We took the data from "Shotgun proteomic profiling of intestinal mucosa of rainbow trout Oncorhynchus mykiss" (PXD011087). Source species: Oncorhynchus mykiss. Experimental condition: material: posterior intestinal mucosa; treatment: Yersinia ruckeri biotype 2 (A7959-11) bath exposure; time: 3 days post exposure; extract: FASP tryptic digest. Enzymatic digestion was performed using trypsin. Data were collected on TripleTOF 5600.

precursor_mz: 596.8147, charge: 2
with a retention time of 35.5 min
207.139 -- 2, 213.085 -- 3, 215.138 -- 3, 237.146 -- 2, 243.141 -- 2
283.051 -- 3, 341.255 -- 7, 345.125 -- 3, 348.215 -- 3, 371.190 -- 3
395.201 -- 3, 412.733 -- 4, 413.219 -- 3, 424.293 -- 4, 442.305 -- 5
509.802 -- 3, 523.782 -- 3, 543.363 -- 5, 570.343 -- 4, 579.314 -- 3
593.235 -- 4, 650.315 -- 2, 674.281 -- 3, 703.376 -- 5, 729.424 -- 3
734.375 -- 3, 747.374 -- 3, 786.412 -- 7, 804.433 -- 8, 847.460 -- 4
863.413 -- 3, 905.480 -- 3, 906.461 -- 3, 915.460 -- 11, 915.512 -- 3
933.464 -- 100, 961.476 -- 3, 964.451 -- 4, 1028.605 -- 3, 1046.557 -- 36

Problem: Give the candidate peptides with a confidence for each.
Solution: KLVTTC(cam)TEIAG - confident, 99%

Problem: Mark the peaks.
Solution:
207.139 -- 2 [none], 213.085 -- 3 [none], 215.138 -- 3 [none], 237.146 -- 2 [none], 243.141 -- 2 [none]
283.051 -- 3 [none], 341.255 -- 7 [b3], 345.125 -- 3 [none], 348.215 -- 3 [none], 371.190 -- 3 [y4-H2O]
395.201 -- 3 [none], 412.733 -- 4 [none], 413.219 -- 3 [none], 424.293 -- 4 [b4-H2O], 442.305 -- 5 [b4]
509.802 -- 3 [none], 523.782 -- 3 [b9++], 543.363 -- 5 [none], 570.343 -- 4 [none], 579.314 -- 3 [none]
593.235 -- 4 [none], 650.315 -- 2 [none], 674.281 -- 3 [none], 703.376 -- 5 [b6], 729.424 -- 3 [none]
734.375 -- 3 [none], 747.374 -- 3 [none], 786.412 -- 7 [b7-H2O], 804.433 -- 8 [b7], 847.460 -- 4 [none]
863.413 -- 3 [none], 905.480 -- 3 [a8], 906.461 -- 3 [none], 915.460 -- 11 [b8-H2O], 915.512 -- 3 [none]
933.464 -- 100 [b8], 961.476 -- 3 [none], 964.451 -- 4 [none], 1028.605 -- 3 [none], 1046.557 -- 36 [b9]

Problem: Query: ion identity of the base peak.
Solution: m/z 933.464 corresponds to b8, i.e. the first 8 residues (KLVTTCTE), charge 1+.

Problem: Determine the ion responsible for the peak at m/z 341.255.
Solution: m/z: 341.255 | Ion: b3 | Description: the first 3 residues (KLV), charge 1+

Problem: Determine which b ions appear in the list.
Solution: b3, b4, b6, b7, b8 and b9.